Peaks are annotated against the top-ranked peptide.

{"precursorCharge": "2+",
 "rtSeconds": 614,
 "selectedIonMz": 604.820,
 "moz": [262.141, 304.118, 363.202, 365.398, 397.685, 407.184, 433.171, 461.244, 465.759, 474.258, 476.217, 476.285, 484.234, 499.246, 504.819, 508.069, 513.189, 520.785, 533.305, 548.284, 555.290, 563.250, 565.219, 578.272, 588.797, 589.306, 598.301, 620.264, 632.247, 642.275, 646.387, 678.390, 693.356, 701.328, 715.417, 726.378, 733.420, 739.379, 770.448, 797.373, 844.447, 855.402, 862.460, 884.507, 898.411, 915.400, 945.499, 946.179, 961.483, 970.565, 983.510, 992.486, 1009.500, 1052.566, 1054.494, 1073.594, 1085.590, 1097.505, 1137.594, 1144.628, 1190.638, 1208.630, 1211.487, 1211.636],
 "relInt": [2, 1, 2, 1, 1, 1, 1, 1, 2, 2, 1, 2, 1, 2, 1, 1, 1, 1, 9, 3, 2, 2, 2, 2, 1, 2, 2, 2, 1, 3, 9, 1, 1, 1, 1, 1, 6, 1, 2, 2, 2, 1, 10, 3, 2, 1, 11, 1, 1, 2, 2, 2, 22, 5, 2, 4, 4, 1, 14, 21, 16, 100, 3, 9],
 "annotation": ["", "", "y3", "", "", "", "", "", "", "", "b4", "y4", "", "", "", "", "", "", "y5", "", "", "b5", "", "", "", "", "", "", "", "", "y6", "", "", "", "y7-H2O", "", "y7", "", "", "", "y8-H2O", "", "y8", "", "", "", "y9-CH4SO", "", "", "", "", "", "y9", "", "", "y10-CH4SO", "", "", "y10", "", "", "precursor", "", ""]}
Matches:
#1 AKM(ox)ESLGITSR | near certain
Modified residues: oxidation on M3
Explained intensity: 60%
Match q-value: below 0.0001
Source protein: Complement component C8 alpha chain (C8A, P07357)

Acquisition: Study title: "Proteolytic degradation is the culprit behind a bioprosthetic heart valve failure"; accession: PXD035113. The origin of the sample is Homo sapiens. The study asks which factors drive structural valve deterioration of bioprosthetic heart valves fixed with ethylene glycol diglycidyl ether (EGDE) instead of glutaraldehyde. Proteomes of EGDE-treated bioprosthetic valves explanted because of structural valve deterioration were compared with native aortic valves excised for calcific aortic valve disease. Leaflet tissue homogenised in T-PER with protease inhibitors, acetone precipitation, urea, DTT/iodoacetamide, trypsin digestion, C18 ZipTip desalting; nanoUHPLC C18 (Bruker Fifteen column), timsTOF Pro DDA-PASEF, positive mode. The sample was digested using trypsin.